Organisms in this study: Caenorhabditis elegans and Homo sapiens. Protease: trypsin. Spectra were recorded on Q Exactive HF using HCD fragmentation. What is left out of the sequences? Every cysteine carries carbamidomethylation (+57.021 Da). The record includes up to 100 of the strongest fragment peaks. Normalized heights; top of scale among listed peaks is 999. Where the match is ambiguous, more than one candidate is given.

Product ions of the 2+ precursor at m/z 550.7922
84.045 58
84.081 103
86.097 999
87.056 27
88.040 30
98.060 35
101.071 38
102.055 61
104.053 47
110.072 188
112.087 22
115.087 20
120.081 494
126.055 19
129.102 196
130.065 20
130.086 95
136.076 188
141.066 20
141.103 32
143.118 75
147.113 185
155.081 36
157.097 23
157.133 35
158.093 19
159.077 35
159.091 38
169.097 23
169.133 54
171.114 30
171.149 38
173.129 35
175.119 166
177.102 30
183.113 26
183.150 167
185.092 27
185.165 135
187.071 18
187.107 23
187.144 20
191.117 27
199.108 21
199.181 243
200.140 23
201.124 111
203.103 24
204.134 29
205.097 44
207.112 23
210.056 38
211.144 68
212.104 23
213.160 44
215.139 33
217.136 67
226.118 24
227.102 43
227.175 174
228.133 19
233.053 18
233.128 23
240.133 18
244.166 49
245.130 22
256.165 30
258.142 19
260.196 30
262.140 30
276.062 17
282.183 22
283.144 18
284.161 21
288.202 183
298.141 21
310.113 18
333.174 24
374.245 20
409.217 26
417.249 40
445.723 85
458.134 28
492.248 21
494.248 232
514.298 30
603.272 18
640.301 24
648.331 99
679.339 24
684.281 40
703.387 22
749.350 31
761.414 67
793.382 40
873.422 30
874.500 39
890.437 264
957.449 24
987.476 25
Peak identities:
| m/z | ion |
|---|---|
| 84.045 | immonium E-H2O |
| 86.097 | immonium L/I |
| 87.056 | immonium N |
| 88.040 | immonium D |
| 102.055 | immonium E |
| 112.087 | immonium R-NH3 |
| 120.081 | immonium F |
| 158.093 | y1-NH3 |
| 175.119 | y1 |
| 183.150 | a2 |
| 211.144 | b2 |
| 212.104 | internal PN |
| 288.202 | y2 |
| 417.249 | y3 |
| 445.723 | y7^2 |
| 494.248 | y8^2 |
| 679.339 | y5 |
| 793.382 | y6 |
| 873.422 | y7-NH3 |
| 890.437 | y7 |
| 987.476 | y8 |
Rank 1: LPPNFDELR (0.99)
PTMs: none | Formula: C50H77N13O15 | Theoretical neutral mass: 1099.5662 Da | Bonds covered: 7 of 8 | Taxon: Caenorhabditis elegans | Neutral mass: 1099.570 Da